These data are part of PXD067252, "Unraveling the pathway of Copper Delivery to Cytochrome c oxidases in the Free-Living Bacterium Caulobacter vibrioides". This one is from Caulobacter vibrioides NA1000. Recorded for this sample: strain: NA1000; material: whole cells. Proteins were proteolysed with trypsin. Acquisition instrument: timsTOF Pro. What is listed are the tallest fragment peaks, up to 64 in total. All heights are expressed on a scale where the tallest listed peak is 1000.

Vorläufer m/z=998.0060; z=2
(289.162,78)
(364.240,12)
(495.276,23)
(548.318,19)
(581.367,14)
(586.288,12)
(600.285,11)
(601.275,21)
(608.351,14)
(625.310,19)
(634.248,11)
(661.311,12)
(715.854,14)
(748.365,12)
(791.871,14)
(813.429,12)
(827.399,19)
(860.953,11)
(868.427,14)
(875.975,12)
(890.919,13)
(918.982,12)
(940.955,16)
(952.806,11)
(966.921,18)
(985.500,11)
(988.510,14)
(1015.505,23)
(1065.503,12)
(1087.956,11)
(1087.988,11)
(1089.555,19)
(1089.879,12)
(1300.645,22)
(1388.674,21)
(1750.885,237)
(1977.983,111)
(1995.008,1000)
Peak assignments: [(1995.008, "precursor"), (1750.885, "y18"), (289.162, "y3"), (495.276, "b4"), (1015.505, "y11"), (1300.645, "y14"), (548.318, "internal PHLLS"), (608.351, "b5"), (586.288, "y6-H2O"), (748.365, "y8")]
First choice: FPHLLSNGNPVASGSLDGGR [0.90]
Mods: none | Molecular formula: C86H135N27O28 | Calculated monoisotopic mass: 1993.9970 Da | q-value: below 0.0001 | Species: Caulobacter vibrioides